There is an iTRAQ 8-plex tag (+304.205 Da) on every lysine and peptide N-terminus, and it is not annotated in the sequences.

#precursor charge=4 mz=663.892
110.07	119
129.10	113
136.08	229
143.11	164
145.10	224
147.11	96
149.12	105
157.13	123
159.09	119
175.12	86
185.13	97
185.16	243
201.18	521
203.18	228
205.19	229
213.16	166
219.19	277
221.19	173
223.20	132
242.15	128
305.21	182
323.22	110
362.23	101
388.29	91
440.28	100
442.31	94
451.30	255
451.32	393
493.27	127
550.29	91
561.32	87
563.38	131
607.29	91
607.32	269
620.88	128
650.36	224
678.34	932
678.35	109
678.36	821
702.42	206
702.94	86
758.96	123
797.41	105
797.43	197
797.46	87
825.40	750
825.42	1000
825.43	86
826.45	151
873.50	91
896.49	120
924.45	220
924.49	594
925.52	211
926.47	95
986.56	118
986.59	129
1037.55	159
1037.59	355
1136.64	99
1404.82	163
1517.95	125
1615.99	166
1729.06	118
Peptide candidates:
#1 GMGGAFVLVLYDEIKK [high]
#2 GMGGAFVLVLYDELKK [very low]
Calculated mass: 2651.5489 Da | Explained intensity: 38% | Precursor neutral mass: 2651.539 Da | Order taken from the database: E13-I14
Matched peaks for the leading candidate: 136.08 Y immonium, 305.21 intact tag, 362.23 b1, 442.31 y2^2, 451.32 y1, 493.27 b2, 550.29 b3, 563.38 y4^2, 607.32 b4, 620.88 y5^2, 650.36 a5, 678.35 b5, 702.42 y6^2, 758.96 y7^2, 797.43 a6, 825.42 b6, 896.49 a7, 924.49 b7, 1037.59 b8, 1136.64 b9, 1615.99 y8, 1729.06 y9

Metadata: Species: Felis catus. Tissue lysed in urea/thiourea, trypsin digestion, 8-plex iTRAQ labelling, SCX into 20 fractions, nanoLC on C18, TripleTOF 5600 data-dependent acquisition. Conditions of this sample: time: 7 days post-infection. Enzyme used for proteolysis: trypsin. Recorded on TripleTOF 5600.